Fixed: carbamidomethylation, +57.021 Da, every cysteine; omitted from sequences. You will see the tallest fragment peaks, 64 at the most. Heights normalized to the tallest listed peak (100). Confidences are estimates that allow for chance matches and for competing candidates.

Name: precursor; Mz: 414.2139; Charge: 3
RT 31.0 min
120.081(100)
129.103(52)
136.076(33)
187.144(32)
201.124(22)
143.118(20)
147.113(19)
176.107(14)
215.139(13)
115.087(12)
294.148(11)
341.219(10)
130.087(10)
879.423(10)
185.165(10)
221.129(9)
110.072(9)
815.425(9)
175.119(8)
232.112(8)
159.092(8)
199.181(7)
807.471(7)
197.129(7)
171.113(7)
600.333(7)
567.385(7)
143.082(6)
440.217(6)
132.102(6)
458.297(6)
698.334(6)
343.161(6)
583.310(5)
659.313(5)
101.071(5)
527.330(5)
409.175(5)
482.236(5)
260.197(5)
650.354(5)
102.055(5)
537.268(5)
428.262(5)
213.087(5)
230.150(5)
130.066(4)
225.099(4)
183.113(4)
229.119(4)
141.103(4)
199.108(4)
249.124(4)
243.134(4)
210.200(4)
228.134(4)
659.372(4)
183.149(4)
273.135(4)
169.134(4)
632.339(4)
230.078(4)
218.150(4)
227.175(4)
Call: FTINDIKDM[Oxidation]K
Certainty: 0.99
Modified residues: oxidation on M9
Monoisotopic mass: 1239.6169 Da
Mass error: +2.4 ppm
Protein: beta-N-acetylhexosaminidase (LOC116300351, A0A6P8IF06)
Position in protein: 195-204
Measured neutral mass: 1239.620 Da
Order taken from the database: F1-T2, N4-D5
Explained peaks: 147.113 y1 +K, 294.148 y2 +M[Oxidation], 409.175 y3 +D, 537.268 y4 +K, 650.354 y5 +I, 879.423 y7 +ND, 440.217 y7++, 249.124 b2 +FT, 129.103 y1-H2O, 130.087 y1-NH3, 230.150 y2-CH4SO, 632.339 y5-H2O, 815.425 b7-NH3, 221.129 a2, 343.161 internal-IND, 120.081 Imm-F

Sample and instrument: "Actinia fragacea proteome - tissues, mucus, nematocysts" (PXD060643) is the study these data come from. Organism of origin: Actinia fragacea. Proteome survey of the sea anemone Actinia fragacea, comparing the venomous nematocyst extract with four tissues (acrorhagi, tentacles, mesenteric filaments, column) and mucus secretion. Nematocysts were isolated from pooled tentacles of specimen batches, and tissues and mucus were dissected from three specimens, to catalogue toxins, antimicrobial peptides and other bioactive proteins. The sample: extract: SDT buffer protein extract, trypsin digest. Proteins were proteolysed with trypsin. Spectra were recorded on Q Exactive HF using HCD fragmentation.